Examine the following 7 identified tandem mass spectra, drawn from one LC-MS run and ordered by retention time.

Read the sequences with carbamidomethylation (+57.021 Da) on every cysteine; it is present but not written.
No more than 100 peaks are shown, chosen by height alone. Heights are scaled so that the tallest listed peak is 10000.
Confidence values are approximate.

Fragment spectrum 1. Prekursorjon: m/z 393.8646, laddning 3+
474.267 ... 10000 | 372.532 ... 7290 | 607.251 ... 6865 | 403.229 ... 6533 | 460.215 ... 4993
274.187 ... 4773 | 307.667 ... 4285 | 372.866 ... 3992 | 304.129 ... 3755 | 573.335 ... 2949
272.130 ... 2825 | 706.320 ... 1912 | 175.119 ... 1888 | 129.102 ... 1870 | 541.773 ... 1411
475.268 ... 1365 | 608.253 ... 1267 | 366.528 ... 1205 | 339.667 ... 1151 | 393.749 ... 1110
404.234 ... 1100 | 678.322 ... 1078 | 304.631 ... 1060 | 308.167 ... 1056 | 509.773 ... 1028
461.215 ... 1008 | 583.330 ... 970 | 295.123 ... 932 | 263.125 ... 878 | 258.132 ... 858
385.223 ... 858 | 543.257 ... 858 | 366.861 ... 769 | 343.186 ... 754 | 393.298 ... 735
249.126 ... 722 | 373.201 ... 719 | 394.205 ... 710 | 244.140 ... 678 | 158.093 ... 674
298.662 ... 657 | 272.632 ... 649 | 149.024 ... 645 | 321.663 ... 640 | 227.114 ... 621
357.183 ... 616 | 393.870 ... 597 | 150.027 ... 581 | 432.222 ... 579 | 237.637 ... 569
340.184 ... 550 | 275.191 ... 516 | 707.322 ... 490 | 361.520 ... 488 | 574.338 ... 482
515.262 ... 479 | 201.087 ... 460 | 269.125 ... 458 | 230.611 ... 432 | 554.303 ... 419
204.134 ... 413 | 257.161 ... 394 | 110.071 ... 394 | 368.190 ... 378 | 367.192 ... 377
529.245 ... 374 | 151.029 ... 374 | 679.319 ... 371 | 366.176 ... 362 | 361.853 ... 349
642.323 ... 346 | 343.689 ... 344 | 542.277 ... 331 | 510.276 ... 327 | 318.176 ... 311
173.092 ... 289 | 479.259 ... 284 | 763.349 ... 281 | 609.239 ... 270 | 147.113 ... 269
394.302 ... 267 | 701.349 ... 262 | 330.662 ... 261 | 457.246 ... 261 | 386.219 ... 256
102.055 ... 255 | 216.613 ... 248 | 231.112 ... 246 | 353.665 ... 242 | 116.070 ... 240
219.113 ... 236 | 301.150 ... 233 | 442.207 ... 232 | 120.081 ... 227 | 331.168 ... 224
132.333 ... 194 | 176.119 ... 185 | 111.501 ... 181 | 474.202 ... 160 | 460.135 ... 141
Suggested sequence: SRSEM[Oxidation]VAEVR (near certain)
Modifications: oxidation on M5 | Explained intensity: 65%
Explained peaks: y4 = 474.267, prec-64(3+) = 372.532, b5 = 607.251, y3 = 403.229, b4 = 460.215, y2 = 274.187, prec-64(3+) isotope = 372.866, b5(2+) = 304.129, y5 = 573.335, b6 = 706.320, y1 = 175.119, y4 isotope = 475.268, b5 isotope = 608.253, y3 isotope = 404.234, a6 = 678.322, b5(2+) isotope = 304.631, b4 isotope = 461.215, b5-18(2+) = 295.123, y3-18 = 385.223, prec-64(3+) 2nd isotope = 373.201, b2 = 244.140, y1-17 = 158.093, b2-17 = 227.114, a4 = 432.222, y4(2+) = 237.637, y2 isotope = 275.191, b6 isotope = 707.322, y5 isotope = 574.338, internal AE = 201.087, b4(2+) = 230.611, y2-17 = 257.161, b6-64 = 642.323, internal AE-28 = 173.092, y4-17 = 457.246, Imm-E = 102.055, b4(2+) isotope = 231.112, b6(2+) = 353.665, b4-18 = 442.207

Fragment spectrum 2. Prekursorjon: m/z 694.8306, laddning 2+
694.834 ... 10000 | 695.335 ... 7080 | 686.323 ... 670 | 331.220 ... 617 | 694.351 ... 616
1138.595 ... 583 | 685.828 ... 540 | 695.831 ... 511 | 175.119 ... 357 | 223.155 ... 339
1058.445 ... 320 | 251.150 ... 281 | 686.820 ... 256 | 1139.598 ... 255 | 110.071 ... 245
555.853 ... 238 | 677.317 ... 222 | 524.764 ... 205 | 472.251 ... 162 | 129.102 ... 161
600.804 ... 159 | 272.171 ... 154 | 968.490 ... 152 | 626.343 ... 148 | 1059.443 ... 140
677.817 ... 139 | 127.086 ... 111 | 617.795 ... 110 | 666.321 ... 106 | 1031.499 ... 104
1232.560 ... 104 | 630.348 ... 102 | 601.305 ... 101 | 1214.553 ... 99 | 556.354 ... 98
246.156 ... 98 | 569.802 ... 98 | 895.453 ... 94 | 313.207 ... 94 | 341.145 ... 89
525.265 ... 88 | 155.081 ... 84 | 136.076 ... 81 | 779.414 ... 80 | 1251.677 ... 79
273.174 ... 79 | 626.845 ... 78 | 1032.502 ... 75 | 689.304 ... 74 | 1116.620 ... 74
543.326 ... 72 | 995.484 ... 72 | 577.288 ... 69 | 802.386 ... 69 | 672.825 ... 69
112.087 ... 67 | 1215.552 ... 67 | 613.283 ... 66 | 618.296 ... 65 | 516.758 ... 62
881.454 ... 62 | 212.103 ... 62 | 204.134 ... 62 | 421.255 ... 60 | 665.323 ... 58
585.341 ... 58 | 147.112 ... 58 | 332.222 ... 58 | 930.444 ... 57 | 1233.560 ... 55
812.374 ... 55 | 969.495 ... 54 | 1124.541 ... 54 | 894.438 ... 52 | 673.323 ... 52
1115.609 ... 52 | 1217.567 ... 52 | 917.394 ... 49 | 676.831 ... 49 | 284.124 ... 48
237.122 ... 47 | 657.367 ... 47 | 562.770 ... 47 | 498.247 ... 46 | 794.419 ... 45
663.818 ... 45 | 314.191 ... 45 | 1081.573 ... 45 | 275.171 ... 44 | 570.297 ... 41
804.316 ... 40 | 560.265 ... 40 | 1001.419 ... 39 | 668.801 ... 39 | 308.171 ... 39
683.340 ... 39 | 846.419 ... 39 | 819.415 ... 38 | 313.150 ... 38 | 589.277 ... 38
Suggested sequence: GPGETQLEMDRR (near certain)
Modifications: none | Explained intensity: 77%
Explained peaks: prec(2+) = 694.834, prec(2+) isotope = 695.335, prec-17(2+) = 686.323, y2 = 331.220, prec-18(2+) = 685.828, prec(2+) 2nd isotope = 695.831, y1 = 175.119, b10 = 1058.445, prec-17(2+) isotope = 686.820, y8(2+) = 524.764, b10 isotope = 1059.443, a2 = 127.086, y10(2+) = 617.795, y11(2+) = 666.321, y8-17 = 1031.499, b11 = 1214.553, y2-18 = 313.207, b4 = 341.145, y8(2+) isotope = 525.265, b2 = 155.081, y8-17 isotope = 1032.502, y5-17 = 689.304, y4 = 577.288, y6-17 = 802.386, Imm-R-17 = 112.087, b11 isotope = 1215.552, y10(2+) isotope = 618.296, b3 = 212.103, b7-18 = 665.323, y2 isotope = 332.222, y7-17 = 930.444, b8 = 812.374, y10-17 = 1217.567, internal PGE = 284.124, y2-17 = 314.191, y4-17 = 560.265, b7 = 683.340, y6 = 819.415, a4 = 313.150

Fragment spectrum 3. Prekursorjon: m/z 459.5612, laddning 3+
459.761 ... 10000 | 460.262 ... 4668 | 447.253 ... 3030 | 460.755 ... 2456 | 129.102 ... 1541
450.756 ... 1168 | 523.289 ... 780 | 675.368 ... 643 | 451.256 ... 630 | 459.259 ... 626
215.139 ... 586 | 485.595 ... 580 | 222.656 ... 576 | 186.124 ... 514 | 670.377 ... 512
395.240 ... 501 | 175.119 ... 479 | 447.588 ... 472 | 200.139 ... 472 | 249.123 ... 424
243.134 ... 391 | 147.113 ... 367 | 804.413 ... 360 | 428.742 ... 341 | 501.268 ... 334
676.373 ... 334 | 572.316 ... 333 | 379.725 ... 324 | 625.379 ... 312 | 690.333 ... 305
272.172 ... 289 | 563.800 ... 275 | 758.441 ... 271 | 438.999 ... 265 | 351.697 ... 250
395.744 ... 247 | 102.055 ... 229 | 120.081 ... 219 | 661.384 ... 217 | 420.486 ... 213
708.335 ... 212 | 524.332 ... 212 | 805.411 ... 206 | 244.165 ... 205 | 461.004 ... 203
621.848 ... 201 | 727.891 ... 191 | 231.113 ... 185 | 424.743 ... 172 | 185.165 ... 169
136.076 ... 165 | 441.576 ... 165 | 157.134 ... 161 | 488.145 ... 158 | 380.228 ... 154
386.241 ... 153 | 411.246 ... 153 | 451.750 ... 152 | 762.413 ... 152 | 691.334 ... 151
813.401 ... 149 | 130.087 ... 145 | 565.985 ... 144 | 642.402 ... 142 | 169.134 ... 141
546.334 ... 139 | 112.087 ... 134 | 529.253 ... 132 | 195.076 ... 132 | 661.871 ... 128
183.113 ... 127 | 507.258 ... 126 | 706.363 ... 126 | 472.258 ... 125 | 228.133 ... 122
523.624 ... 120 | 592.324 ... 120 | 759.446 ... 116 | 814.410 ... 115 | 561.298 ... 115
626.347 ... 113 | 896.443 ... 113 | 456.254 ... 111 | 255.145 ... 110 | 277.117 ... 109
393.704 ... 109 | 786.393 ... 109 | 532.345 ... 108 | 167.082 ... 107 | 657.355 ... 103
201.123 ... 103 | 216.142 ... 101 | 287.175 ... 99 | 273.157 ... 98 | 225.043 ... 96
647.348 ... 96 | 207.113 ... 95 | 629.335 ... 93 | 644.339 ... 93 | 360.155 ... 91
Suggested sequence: EM[Oxidation]NDLPESLKGK (very likely)
Modifications: oxidation on M2 | Explained intensity: 9% | Protein match: ATP synthase subunit alpha (atpA, A0A6N2U709)
Explained peaks: y1-18 = 129.102, y2-18 = 186.124, y1 = 147.113, y7(2+) = 379.725, y7 = 758.441, a1 = 102.055, y6 = 661.384, b4-18 = 488.145, y7(2+) isotope = 380.228, y1-17 = 130.087, y7 isotope = 759.446, y5 = 532.345

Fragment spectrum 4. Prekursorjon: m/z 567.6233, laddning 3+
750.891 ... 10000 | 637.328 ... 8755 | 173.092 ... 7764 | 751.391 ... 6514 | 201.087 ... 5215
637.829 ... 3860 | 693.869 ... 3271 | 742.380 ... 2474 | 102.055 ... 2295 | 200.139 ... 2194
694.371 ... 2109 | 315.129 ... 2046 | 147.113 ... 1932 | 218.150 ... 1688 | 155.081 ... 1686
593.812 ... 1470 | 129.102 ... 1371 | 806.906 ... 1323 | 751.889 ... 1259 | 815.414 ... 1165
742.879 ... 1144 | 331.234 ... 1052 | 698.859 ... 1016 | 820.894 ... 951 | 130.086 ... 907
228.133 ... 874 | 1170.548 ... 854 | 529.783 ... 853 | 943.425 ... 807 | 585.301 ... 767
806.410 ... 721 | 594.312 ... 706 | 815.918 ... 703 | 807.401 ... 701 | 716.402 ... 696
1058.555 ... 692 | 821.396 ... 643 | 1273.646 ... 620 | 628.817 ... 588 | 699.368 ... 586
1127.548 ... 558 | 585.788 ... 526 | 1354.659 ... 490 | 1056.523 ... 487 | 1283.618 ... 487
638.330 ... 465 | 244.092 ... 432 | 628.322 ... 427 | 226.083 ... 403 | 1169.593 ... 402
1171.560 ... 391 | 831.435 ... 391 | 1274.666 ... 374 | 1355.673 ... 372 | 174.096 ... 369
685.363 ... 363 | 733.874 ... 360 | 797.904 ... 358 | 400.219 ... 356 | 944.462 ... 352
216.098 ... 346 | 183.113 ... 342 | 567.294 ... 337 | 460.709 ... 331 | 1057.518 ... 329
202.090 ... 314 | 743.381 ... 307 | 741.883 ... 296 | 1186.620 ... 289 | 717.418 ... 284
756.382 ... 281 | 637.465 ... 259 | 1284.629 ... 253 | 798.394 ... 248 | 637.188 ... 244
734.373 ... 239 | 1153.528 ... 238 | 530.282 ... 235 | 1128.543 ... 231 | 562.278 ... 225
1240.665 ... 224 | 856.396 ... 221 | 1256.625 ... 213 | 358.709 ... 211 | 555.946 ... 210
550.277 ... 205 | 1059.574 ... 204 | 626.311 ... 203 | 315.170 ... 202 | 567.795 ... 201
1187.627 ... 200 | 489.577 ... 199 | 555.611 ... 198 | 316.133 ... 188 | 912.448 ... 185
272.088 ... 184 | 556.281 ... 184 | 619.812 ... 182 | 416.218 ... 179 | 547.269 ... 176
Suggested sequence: AENLSQNIDRNDLAK (near certain)
Modifications: none | Explained intensity: 82%
Explained peaks: y13(2+) = 750.891, y11(2+) = 637.328, a2 = 173.092, y13(2+) isotope = 751.391, b2 = 201.087, y11(2+) isotope = 637.829, y12(2+) = 693.869, y13-17(2+) = 742.380, Imm-E = 102.055, y2-18 = 200.139, y12(2+) isotope = 694.371, b3 = 315.129, y1 = 147.113, y2 = 218.150, y10(2+) = 593.812, y1-18 = 129.102, y14-17(2+) = 806.906, y13(2+) 2nd isotope = 751.889, y14(2+) = 815.414, y13-17(2+) isotope = 742.879, y3 = 331.234, y1-17 = 130.086, internal NL = 228.133, y9(2+) = 529.783, y10-17(2+) = 585.301, y14-18(2+) = 806.410, y10(2+) isotope = 594.312, y14(2+) isotope = 815.918, y14-17(2+) isotope = 807.401, y6 = 716.402, y9 = 1058.555, y11 = 1273.646, y11-17(2+) = 628.817, y11(2+) 2nd isotope = 638.330, internal EN = 244.092, y11-18(2+) = 628.322, internal EN-18 = 226.083, y10-17 = 1169.593, y7 = 831.435, a2 isotope = 174.096, y12-17(2+) = 685.363, internal SQ = 216.098, b2 isotope = 202.090, y13-17(2+) 2nd isotope = 743.381, y13-18(2+) = 741.883, y10 = 1186.620, y9(2+) isotope = 530.282, b10-18(2+) = 562.278, y11-17 = 1256.625, y6(2+) = 358.709, y10 isotope = 1187.627, b3 isotope = 316.133, y7(2+) = 416.218

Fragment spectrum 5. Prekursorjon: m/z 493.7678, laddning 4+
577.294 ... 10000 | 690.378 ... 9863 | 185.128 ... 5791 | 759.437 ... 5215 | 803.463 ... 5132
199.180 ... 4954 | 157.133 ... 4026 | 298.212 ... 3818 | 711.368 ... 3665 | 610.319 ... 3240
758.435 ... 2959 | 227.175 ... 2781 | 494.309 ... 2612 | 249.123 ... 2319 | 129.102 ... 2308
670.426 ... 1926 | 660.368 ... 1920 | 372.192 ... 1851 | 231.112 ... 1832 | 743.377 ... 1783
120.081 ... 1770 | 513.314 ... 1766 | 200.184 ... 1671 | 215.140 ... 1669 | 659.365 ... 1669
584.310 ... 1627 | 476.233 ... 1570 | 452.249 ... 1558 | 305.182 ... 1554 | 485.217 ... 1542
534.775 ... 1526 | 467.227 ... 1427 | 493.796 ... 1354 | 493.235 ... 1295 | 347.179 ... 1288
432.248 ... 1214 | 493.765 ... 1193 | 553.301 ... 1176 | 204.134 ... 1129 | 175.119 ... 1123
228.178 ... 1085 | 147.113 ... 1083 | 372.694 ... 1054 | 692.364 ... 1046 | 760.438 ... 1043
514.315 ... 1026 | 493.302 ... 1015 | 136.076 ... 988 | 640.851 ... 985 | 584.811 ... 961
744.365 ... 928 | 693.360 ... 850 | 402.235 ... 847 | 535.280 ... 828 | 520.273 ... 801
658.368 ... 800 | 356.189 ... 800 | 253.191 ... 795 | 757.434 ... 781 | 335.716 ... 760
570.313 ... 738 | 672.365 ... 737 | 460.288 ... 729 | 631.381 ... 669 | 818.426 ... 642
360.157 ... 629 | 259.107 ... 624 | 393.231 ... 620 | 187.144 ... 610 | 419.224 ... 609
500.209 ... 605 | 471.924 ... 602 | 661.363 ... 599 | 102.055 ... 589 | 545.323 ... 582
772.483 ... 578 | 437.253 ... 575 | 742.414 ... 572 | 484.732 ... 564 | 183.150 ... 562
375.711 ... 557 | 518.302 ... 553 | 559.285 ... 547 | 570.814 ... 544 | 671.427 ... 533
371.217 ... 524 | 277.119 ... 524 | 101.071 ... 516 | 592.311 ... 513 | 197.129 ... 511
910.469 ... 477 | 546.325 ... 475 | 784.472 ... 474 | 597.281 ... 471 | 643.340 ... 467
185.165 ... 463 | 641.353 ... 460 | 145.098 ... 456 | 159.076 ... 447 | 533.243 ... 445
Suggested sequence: KDNLNTRPEVIPYPSTK (very likely)
Modifications: none | Explained intensity: 17%
Explained peaks: y5-18 = 577.294, y1-18 = 129.102, b10(2+) = 584.310, b9(2+) = 534.775, y4 = 432.248, prec(4+) = 493.765, y1 = 147.113, y6 = 692.364, Imm-Y = 136.076, b11(2+) = 640.851, b10(2+) isotope = 584.811, b9(2+) isotope = 535.280, Imm-E = 102.055, b11(2+) isotope = 641.353
Likely interfering peptide: EFTGTFTGK/2 at m/z 494.24, with y2 = 204.134, b2 = 277.119, y3 = 305.182, y4 = 452.249, y5 = 553.301, y6 = 610.319, y7 = 711.368

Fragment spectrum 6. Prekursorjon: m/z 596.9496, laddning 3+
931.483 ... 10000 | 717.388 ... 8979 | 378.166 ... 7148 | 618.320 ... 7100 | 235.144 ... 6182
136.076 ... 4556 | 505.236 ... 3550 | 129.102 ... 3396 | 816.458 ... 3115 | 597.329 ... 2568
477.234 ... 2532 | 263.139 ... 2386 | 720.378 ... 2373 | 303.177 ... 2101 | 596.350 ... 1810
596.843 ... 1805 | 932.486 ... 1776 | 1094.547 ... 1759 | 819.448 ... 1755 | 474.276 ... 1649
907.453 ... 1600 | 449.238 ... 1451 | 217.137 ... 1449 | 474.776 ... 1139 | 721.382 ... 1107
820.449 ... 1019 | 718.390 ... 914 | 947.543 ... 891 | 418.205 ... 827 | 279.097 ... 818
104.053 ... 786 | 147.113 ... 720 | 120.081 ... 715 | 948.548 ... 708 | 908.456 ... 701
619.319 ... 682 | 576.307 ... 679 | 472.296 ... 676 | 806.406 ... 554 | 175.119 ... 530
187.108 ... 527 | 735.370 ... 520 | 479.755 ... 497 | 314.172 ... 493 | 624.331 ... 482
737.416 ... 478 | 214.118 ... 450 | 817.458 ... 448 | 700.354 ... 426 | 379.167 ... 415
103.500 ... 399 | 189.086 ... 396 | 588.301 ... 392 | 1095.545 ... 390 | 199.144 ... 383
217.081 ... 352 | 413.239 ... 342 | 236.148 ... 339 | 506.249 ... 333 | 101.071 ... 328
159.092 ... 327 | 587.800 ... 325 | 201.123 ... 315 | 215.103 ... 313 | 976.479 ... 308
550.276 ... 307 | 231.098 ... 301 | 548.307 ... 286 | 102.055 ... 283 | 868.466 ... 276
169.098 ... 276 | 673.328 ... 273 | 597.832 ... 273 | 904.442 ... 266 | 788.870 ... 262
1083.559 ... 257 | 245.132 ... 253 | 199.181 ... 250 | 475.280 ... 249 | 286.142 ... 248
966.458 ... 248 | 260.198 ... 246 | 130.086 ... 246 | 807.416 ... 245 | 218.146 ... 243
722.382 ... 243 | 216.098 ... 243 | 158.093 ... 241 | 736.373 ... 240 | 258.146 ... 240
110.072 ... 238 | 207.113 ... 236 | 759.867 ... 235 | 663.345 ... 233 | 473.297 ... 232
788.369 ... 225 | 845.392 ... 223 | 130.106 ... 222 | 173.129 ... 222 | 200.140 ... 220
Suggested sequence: VNTEMMNTMIYDKAK (very likely)
Modifications: none | Explained intensity: 12%
Explained peaks: Imm-Y = 136.076, y1-18 = 129.102, Imm-M = 104.053, y1 = 147.113, y5 = 624.331, y6 = 737.416, b2 = 214.118, y2-17 = 201.123, Imm-E = 102.055, y7 = 868.466, y11(2+) = 673.328, y13(2+) isotope = 788.870, y9 = 1083.559, y1-17 = 130.086, y2 = 218.146, y13(2+) = 788.369, y14(2+) = 845.392, y1-18 isotope = 130.106, y2-18 = 200.140
Likely interfering peptide: VYDVVISDGAR/2 at m/z 597.31, with y1 = 175.119, b2 = 263.139, y3 = 303.177, b3 = 378.166, y4 = 418.205, b4 = 477.234, y5 = 505.236, b5 = 576.307, y6 = 618.320, y7 = 717.388, y8 = 816.458, y9 = 931.483, y10 = 1094.547

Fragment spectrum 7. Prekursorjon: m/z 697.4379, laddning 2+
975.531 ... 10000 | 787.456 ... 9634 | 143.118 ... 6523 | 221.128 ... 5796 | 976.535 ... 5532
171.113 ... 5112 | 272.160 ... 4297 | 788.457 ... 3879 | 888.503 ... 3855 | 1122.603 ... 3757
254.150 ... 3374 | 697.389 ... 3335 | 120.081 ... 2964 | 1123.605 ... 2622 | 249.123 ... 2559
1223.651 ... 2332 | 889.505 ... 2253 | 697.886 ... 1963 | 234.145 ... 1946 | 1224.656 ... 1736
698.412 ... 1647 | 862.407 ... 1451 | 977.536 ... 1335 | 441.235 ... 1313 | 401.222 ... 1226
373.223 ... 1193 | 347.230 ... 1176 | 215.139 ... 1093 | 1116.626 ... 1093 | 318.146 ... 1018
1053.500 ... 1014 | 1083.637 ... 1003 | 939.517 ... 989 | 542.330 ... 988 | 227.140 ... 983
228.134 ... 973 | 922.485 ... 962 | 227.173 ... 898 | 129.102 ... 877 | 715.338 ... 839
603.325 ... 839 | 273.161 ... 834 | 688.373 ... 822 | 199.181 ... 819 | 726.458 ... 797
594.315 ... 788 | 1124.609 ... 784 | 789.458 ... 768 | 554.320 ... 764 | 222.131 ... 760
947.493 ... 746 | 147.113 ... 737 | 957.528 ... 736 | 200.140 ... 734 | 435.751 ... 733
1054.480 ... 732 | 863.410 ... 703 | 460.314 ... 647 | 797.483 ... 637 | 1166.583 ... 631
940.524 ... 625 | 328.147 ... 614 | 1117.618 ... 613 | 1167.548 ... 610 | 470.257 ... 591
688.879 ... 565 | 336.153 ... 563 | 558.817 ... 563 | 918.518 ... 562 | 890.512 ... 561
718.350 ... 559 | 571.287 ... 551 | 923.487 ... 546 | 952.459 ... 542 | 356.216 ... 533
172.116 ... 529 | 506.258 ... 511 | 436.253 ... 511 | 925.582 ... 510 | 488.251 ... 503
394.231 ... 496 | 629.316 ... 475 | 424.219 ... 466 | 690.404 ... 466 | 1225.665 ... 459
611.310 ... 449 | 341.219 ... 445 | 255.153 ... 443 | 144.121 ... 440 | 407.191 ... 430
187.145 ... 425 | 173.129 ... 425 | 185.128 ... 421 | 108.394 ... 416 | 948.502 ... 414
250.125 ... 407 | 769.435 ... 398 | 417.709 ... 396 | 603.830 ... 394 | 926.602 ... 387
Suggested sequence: LIEIKAPEVILR (very likely)
Modifications: none | Explained intensity: 3%
Explained peaks: b2 = 227.173, a2 = 199.181, y6 = 726.458, y7 = 797.483, b3 = 356.216, y8 = 925.582

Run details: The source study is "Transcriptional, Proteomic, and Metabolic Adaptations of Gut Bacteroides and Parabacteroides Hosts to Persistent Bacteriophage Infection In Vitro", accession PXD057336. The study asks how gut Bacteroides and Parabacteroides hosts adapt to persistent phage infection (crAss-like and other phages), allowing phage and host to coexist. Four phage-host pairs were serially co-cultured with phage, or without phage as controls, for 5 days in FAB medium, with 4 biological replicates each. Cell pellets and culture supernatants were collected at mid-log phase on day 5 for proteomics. The protease used was trypsin. Acquisition: HCD on Orbitrap Exploris 480.